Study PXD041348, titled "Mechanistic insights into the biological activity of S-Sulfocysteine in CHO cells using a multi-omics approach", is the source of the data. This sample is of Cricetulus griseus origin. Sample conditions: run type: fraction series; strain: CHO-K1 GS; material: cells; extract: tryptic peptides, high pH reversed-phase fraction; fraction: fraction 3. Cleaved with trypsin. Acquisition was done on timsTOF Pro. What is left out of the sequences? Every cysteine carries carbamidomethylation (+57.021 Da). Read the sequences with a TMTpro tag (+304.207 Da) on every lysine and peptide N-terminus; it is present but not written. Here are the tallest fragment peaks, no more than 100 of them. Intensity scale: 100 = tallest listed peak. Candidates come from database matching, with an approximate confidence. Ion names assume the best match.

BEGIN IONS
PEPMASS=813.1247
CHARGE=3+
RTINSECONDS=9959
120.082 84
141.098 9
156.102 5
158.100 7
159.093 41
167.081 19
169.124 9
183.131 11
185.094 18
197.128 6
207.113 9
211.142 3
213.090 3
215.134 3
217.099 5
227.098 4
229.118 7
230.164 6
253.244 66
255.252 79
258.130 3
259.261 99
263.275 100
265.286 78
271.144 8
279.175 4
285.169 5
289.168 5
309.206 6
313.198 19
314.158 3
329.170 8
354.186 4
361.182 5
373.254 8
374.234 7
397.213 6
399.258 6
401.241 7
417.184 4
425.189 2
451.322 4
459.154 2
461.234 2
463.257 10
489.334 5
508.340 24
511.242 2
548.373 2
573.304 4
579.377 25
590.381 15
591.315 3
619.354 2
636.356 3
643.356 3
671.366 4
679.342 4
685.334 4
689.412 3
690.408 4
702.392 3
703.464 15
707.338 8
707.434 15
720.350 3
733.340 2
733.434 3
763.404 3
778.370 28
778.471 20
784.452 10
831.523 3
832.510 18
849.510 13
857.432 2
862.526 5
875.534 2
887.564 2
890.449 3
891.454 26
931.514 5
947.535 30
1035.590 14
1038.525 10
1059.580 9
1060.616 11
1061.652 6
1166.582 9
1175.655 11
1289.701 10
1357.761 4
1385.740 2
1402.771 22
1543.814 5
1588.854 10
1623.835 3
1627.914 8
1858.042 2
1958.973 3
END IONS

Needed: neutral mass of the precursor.
In daltons, 2436.352, from (m/z − 1.00728) × 3.

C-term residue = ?
That is lysine (K).

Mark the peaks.
451.322: y1 | 508.340: y2 | 579.377: y3 | 707.434: y4 | 778.471: y5 | 849.510: y6 | 1035.590: y7 | 489.334: b2 | 590.381: b3 | 703.464: b4 | 832.510: b5 | 947.535: b6 | 1060.616: b7 | 1175.655: b8 | 1289.701: b9 | 1402.771: b10 | 1588.854: b11 | 690.408: y4-NH3 | 1385.740: b10-NH3 | 159.093: imm. W

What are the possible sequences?
ALTLEDLDNIWAAQAGK
Estimated confidence: high, 99%

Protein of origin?
ubiquitinyl hydrolase 1 (Usp9x, A0A8C2MVQ0), residues 425 to 441; number of other genes with the same peptide: 1.

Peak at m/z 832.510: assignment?
m/z 832.510 is b5: the first 5 residues (ALTLE), charge 1+.

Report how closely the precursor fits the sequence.
The error is +0.5 ppm relative to the theoretical m/z of 813.1243.